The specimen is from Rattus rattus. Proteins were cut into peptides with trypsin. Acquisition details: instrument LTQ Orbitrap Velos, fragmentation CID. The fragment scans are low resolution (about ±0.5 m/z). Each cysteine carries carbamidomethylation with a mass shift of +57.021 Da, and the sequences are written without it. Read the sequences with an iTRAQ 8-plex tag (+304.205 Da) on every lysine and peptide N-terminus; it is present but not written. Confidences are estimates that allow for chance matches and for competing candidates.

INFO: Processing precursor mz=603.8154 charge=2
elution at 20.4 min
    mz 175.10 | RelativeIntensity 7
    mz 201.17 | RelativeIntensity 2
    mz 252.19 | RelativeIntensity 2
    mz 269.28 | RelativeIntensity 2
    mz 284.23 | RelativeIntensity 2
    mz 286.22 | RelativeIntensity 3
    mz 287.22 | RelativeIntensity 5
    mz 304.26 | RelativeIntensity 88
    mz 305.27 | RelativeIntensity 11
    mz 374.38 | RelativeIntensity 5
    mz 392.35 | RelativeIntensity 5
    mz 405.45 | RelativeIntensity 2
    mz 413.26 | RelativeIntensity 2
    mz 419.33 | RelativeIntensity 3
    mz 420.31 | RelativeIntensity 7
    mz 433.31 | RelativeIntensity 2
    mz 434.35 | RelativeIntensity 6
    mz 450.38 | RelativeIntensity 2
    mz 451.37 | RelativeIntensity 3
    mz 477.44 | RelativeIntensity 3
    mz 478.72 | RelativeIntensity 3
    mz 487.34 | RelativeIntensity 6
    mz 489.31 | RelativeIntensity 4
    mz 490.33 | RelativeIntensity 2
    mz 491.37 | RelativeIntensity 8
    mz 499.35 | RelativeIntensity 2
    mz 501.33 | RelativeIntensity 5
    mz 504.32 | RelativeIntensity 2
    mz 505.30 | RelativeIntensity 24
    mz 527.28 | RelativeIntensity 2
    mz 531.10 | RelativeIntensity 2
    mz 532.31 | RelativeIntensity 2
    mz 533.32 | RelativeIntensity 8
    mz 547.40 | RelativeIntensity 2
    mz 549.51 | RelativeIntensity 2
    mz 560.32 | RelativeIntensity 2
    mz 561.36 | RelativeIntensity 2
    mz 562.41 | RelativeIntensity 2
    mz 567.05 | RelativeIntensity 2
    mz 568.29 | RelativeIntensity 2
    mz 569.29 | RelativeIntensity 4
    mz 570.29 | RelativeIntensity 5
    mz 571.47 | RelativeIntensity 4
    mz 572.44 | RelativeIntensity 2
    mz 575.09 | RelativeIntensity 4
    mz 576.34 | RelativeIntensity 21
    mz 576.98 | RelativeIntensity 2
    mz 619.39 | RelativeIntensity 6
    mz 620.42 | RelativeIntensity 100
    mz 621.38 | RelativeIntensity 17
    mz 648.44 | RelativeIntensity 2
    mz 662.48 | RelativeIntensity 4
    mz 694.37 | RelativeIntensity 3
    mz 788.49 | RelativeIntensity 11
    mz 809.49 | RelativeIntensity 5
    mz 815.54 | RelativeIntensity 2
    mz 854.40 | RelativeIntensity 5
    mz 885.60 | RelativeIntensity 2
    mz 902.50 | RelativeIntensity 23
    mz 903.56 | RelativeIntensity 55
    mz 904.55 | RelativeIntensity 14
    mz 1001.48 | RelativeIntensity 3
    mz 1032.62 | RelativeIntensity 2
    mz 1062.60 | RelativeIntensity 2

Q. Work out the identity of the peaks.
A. 175.10 is y1 +R; 304.26 is y2 +E; 419.33 is y3 +D; 815.54 is y7; 392.35 is b1 +S; 505.30 is b2 +L; 620.42 is b3 +D; 788.49 is b5 +PA; 903.56 is b6 +D; 1032.62 is b7 +E; 286.22 is y2-H2O; 287.22 is y2-NH3; 569.29 is y5-H2O; 570.29 is y5-NH3; 487.34 is b2-H2O; 477.44 is a2; 621.38 is b3 isotope; 904.55 is b6 isotope

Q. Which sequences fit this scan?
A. SLDPADER (confidence 0.99)

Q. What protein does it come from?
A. GATA zinc finger domain containing 2B (Gatad2b, A0A0G2JZR6, Rattus norvegicus), residues 22 to 29.

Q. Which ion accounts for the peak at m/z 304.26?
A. Peak at m/z 304.26, assigned y2: the last 2 residues (ER), charge 1+.

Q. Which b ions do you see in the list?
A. b1, b2, b3, b5, b6 and b7.

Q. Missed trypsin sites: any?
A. It has none.